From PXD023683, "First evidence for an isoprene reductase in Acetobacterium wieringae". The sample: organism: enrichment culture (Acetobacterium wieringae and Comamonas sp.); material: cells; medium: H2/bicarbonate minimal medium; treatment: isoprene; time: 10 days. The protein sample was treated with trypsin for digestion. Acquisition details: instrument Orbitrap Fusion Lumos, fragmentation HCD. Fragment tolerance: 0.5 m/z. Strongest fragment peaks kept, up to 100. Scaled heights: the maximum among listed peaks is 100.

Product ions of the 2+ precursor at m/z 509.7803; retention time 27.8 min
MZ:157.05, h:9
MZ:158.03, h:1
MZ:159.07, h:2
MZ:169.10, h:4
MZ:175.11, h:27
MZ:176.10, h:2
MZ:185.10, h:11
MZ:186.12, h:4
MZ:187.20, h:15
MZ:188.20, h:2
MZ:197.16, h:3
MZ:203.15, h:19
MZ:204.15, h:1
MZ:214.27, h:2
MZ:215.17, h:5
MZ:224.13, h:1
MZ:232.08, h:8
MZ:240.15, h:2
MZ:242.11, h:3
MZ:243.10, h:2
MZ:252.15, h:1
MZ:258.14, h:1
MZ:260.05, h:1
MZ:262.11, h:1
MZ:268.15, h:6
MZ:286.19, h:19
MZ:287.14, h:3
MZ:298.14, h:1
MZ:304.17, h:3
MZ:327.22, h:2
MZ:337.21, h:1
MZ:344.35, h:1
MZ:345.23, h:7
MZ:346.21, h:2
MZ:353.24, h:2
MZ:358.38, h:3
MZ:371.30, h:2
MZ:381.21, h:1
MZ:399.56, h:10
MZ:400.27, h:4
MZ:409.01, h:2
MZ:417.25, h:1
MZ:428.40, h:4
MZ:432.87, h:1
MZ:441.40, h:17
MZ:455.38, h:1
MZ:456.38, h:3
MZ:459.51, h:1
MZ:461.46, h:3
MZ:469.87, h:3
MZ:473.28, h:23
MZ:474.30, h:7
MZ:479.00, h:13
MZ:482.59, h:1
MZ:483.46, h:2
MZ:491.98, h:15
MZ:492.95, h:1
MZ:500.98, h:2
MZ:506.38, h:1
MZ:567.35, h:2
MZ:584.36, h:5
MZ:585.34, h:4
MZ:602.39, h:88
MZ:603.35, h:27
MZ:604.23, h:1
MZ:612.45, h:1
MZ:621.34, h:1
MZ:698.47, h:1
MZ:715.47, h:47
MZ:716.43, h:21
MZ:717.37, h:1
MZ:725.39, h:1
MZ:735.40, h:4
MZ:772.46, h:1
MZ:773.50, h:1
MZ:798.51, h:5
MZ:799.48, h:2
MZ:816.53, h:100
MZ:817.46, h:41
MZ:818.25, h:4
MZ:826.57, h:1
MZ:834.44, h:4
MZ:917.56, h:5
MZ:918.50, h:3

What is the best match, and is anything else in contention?
TTTIEQLGR
ID confidence: 0.99
Alternative assignments: none close

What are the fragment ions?
175.11 (a2 or y1); 185.10 (b2-H2O); 203.15 (b2); 215.17 (y2-NH3); 232.08 (y2); 286.19 (b3-H2O); 304.17 (b3); 345.23 (y3); 358.38 (y6(2+)); 456.38 (y4-NH3); 473.28 (y4); 474.30 (y4 iso1); 500.98 (precursor-H2O(2+)); 584.36 (y5-H2O); 602.39 (y5); 603.35 (y5 iso1); 715.47 (y6); 716.43 (y6 iso1); 798.51 (y7-H2O); 816.53 (y7); 817.46 (y7 iso1); 917.56 (y8); 918.50 (y8 iso1)

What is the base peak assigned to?
The peak at m/z 816.53 belongs to y7, i.e. the last 7 residues (TIEQLGR), charge 1+.

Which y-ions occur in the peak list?
y2, y3, y4, y5, y6, y7 and y8.